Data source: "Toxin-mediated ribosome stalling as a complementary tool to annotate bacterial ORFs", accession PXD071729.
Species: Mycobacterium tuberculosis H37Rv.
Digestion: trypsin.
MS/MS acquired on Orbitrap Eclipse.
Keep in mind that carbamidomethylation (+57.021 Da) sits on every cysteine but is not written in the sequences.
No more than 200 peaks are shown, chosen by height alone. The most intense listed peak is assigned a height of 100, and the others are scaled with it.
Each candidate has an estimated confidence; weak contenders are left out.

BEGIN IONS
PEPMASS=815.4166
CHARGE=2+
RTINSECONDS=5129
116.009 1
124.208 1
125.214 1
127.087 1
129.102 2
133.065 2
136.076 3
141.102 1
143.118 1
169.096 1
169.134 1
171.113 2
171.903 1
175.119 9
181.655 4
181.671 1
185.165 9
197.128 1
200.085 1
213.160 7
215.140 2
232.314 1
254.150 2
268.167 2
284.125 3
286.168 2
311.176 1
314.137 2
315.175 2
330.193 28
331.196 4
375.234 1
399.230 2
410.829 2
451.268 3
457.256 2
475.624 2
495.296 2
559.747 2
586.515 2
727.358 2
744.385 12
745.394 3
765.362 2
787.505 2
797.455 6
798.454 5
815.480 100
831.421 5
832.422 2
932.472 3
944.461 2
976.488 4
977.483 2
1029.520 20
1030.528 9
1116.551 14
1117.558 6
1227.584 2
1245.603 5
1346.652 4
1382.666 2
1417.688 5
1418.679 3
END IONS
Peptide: IVATESPTSPGWTGAR (almost certain)
Modified residues: none
Chemical formula: C71H112N20O24
Monoisotopic mass: 1628.8158 Da
Precursor error: +1.7 ppm
Protein match: Bifunctional protein Rv2228c (Rv2228c, P9WLH5)
Residues: 146-161
Precursor neutral mass: 1628.819 Da
Residues whose order the peaks leave open: I1-V2, P10-A15
What each peak is:
internal VA-CO	143.118
internal VA	171.113
y1	175.119
a2	185.165
b2	213.160
internal ESP	314.137
y7-NH3	727.358
y7	744.385
y7 isotope	745.394
y8	831.421
y8 isotope	832.422
y9	932.472
y10	1029.520
y10 isotope	1030.528
y11	1116.551
y11 isotope	1117.558
y12-H2O	1227.584
y12	1245.603
y13	1346.652
y14	1417.688
y14 isotope	1418.679